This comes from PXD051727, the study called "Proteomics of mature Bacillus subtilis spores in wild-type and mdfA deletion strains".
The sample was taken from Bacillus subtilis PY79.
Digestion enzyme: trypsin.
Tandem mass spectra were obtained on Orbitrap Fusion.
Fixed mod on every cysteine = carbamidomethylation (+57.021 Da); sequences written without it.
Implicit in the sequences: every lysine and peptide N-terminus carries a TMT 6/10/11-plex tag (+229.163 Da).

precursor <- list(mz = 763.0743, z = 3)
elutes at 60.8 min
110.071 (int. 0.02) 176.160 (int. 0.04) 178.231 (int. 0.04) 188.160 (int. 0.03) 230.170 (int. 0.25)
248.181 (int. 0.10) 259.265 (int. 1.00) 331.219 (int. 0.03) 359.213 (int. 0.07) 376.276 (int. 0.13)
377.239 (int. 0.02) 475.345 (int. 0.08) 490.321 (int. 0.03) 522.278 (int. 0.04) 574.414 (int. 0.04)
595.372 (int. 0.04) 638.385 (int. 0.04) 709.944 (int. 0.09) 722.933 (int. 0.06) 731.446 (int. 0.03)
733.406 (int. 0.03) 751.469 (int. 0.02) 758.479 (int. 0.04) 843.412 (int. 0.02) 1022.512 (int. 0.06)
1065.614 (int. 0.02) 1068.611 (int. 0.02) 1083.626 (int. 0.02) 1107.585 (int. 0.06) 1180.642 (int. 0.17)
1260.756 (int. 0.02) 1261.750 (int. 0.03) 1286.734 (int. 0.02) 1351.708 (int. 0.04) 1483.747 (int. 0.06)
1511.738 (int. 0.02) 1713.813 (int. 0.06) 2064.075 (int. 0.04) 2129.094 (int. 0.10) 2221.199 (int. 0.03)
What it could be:
- EYWKDGNCW(+15.99)VVK, fairly confident
Precursor mass error: -2.8 ppm | Explained intensity: 36% | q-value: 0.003
Assigned peaks: 376.276 y1 | 475.345 y2 | 574.414 y3 | 1107.585 y7 | 359.213 b1 | 522.278 b2 | 1065.614 b4 | 1180.642 b5 | 1351.708 b7 | 1511.738 b8 | 1713.813 b9 | 758.479 y4-18 | 331.219 a1 | 1483.747 a8 | 230.170 tag ion